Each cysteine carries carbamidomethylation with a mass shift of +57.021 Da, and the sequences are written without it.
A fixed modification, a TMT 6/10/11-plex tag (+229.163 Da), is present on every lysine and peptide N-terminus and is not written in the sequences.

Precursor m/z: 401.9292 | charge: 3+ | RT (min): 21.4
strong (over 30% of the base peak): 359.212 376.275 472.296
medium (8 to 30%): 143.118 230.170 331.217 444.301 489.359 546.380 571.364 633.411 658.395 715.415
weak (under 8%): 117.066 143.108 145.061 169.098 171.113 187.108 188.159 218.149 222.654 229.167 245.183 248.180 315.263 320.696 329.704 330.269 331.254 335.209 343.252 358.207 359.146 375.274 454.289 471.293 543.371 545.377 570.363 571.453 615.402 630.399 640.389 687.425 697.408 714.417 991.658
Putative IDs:
1. EIVSGLK [80%]
2. ELVSGIK [20%]
Precursor neutral mass: 1202.766 Da
Peak assignments, taking the likeliest candidate:
mz,ion
376.275,y_1 +K
489.359,y_2 +L
245.183,y_2²⁺
546.380,y_3 +G
633.411,y_4 +S
359.212,b_1 +E
472.296,b_2 +I
571.364,b_3 +V
658.395,b_4 +S
715.415,b_5 +G
615.402,y_4-H2O
454.289,b_2-H2O
640.389,b_4-H2O
697.408,b_5-H2O
331.217,a_1
444.301,a_2
543.371,a_3
630.399,a_4
687.425,a_5
117.066,internal-SG-CO
143.118,internal-GL-CO
145.061,internal-SG
169.098,internal-VS-H2O
171.113,internal-GL
187.108,internal-VS
230.170,intact tag

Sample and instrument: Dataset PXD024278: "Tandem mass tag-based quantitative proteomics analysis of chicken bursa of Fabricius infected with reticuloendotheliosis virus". The origin of the sample is Gallus gallus. Recorded for this sample: strain: specific-pathogen-free chicken; material: bursa of Fabricius; fraction: 5. The protein sample was treated with trypsin for digestion. Note that the data were acquired on Q Exactive Plus with HCD fragmentation.